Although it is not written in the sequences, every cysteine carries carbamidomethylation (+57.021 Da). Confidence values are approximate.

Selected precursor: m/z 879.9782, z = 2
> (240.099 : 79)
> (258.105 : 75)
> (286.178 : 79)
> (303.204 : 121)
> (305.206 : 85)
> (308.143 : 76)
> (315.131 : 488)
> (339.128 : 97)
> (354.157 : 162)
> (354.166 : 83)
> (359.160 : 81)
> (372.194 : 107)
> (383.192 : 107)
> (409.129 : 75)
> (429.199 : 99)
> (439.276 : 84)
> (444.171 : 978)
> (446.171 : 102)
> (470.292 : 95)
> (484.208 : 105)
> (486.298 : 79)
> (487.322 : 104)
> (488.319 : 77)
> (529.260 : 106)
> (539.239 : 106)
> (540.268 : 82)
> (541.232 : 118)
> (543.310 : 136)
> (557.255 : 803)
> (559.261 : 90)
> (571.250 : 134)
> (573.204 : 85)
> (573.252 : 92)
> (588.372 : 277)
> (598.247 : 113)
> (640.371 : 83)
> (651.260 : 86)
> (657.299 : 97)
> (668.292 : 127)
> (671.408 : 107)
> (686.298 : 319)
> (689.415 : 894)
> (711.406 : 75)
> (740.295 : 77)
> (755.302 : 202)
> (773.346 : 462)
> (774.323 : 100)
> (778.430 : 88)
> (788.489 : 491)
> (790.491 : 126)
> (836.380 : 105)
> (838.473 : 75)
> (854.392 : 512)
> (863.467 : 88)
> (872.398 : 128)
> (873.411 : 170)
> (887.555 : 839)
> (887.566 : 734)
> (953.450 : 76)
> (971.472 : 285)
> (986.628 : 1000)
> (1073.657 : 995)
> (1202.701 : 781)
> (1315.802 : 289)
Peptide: DAQELESVVVTTALGVK
Confidence in the match: 99%
Mods: none
Molecular formula: C76H131N19O28
Precursor error: +0.4 ppm
Termini: one end was not made by the enzyme
Order not fixed by the main ion series: D1-Q3, A13-L14, G15-K17
What each peak is:
| m/z | ion |
|---|---|
| 986.628 | y10 |
| 1073.657 | y11 |
| 444.171 | b4 |
| 689.415 | y7 |
| 887.555 | y9 |
| 557.255 | b5 |
| 1202.701 | y12 |
| 854.392 | b8-H2O |
| 788.489 | y8 |
| 315.131 | b3 |
| 773.346 | b7 |
| 686.298 | b6 |
| 1315.802 | y13 |
| 971.472 | b9 |
| 588.372 | y6 |
| 872.398 | b8 |
| 668.292 | b6-H2O |
| 303.204 | y3 |
| 671.408 | y7-H2O |
| 529.260 | a5 |
| 539.239 | b5-H2O |
| 487.322 | y5 |
| 470.292 | y5-NH3 |
| 778.430 | y15-NH3^2+ |
| 286.178 | y3-NH3 |
| 953.450 | b9-H2O |

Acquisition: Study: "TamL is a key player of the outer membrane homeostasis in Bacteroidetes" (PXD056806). The sample analysed here came from Flavobacterium johnsoniae. The sample: medium: CYE medium. The digestion used trypsin. MS used: timsTOF Pro.